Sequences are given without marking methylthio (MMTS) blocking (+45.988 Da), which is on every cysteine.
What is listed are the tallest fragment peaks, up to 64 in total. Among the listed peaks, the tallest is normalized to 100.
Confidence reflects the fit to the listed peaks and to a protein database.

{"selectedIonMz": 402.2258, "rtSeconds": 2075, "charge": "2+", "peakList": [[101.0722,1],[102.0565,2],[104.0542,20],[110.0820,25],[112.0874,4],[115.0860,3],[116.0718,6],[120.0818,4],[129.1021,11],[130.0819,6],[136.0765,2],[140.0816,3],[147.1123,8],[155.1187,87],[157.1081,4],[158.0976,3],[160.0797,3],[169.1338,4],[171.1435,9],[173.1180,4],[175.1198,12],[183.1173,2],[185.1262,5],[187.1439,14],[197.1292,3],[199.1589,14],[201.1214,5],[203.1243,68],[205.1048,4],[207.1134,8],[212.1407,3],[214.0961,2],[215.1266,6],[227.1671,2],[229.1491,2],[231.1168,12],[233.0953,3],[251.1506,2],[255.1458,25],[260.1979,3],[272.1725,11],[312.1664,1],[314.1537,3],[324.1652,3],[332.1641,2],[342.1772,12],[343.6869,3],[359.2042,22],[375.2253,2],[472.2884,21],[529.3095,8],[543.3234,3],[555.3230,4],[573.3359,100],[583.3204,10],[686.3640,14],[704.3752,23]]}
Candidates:
1. VMTISPR: 99%
Theoretical neutral mass: 802.4371 Da | Error: -0.1 ppm | Measured neutral mass: 802.437 Da
Peak identities: y1 at 175.1198; y2 at 272.1725; y3 at 359.2042; y4 at 472.2884; y5 at 573.3359; y6 at 704.3752; b2 at 231.1168; b3 at 332.1641; y1-H2O at 157.1081; y2-NH3 at 255.1458; y3-NH3 at 342.1772; y5-H2O at 555.3230; y6-H2O at 686.3640; y6-H2O^2 at 343.6869; b3-H2O at 314.1537; a2 at 203.1243; int IS at 201.1214; int MT at 233.0953; M immonium at 104.0542; R-NH3 immonium at 112.0874

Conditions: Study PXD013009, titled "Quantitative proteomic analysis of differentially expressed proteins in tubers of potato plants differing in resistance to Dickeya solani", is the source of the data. The sample derives from Solanum tuberosum. Conditions of this sample: material: tuber tissue. Peptides were generated by digestion with trypsin. MS/MS acquired on Q Exactive.